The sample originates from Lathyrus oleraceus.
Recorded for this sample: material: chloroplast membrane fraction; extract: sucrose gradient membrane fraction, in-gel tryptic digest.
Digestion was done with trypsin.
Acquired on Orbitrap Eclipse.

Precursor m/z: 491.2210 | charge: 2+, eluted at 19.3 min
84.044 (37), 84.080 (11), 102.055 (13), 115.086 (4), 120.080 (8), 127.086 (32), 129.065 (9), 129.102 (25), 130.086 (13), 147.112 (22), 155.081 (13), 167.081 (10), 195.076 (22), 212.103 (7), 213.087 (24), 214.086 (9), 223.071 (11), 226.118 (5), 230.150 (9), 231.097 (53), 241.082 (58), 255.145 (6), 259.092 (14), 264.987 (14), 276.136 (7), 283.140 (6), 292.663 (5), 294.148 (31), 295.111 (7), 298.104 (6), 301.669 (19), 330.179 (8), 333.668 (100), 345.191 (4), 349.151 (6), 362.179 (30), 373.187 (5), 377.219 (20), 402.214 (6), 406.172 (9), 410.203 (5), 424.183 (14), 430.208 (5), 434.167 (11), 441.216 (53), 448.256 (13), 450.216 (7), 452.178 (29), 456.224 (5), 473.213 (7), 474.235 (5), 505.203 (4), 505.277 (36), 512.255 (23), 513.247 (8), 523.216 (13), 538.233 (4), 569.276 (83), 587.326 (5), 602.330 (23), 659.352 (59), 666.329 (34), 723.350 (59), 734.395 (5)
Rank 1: EEGPGAFM(ox)K (99%)
PTMs: oxidation on M8
Calculated monoisotopic mass: 980.4273 Da
Share of listed intensity explained: 82%
From protein: S-adenosylmethionine carrier 1 (KIW84_071365, A0A9D4ZUQ4)
Residues: 271-279
Species: Pisum sativum
Precursor neutral mass: 980.427 Da
Residues the ladder does not order: none
Identified fragments:
147.112 → y1
294.148 → y2
441.216 → y3
512.255 → y4
569.276 → y5
666.329 → y6
333.668 → y6^2
723.350 → y7
362.179 → y7^2
259.092 → b2
129.102 → y1-H2O
130.086 → y1-NH3
230.150 → y2-CH4SO
276.136 → y2-H2O
377.219 → y3-CH4SO
448.256 → y4-CH4SO
505.277 → y5-CH4SO
602.330 → y6-CH4SO
301.669 → y6-CH4SO^2
659.352 → y7-CH4SO
330.179 → y7-CH4SO^2
241.082 → b2-H2O
298.104 → b3-H2O
452.178 → b5-H2O
523.216 → b6-H2O
102.055 → a1
231.097 → a2
127.086 → GP-CO internal
129.065 → GA internal
155.081 → GP internal
212.103 → GPG internal
226.118 → PGA internal
283.140 → GPGA internal
295.111 → FM(ox) internal
373.187 → PGAF internal
84.044 → imm E-H2O
84.080 → imm K-NH3
120.080 → imm F